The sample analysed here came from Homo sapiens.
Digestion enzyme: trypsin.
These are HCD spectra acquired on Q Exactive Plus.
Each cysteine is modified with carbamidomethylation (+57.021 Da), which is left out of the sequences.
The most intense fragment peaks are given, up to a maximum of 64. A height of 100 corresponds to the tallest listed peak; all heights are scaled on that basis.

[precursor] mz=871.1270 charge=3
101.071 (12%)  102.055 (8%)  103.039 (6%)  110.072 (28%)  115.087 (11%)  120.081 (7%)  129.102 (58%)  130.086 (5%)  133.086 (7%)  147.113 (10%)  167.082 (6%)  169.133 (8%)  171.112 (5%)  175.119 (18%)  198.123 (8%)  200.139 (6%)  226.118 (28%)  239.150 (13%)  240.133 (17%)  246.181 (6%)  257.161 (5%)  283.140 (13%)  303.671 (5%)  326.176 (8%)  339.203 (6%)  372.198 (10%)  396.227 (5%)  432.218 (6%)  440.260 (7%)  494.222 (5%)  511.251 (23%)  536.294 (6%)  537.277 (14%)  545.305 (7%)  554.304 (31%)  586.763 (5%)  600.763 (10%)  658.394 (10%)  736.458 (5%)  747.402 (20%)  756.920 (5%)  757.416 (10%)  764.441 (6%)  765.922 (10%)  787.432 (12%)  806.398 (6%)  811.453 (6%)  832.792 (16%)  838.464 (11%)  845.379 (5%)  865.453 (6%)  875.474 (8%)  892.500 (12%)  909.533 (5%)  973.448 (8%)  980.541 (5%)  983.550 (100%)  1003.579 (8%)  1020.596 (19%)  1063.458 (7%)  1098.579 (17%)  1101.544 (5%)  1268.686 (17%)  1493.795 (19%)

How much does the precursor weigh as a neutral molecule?
The calculation (m/z − 1.00728) × 3 returns 2610.359 Da.

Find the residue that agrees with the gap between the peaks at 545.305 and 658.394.
A difference of 113.089 is observed; it matches leucine or isoleucine (L/I), residue mass 113.084.

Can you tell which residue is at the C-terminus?
R = arginine.

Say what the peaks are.
ion	m/z
y1	175.119
y3	432.218
y4	545.305
y5	658.394
y6	787.432
y8	983.550
y9	1098.579
y11	1268.686
y13	1493.795
y13^2	747.402
y14^2	811.453
y15^2	875.474
y17^2	980.541
b3	372.198
b5-98	554.304
b7-98	764.441
b8-98	892.500
b8-17	973.448
b9-98	1020.596
b9-17	1101.544
b14-98^2	765.922
b14-17^2	806.398
a1	101.071
prec-98^3	838.464
prec-17^3	865.453
GL internal	171.112
PQ-28 internal	198.123
PQ internal	226.118
QK internal	257.161
PQG internal	283.140
PIQ internal	339.203
PQGL internal	396.227
PQGLD internal	511.251
imm E	102.055

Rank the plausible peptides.
QSRIS(ph)PIQKPQGLDPVEILQER [strong]

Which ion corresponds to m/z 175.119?
For m/z 175.119, the assignment is y1: the last residue (R), charge 1+.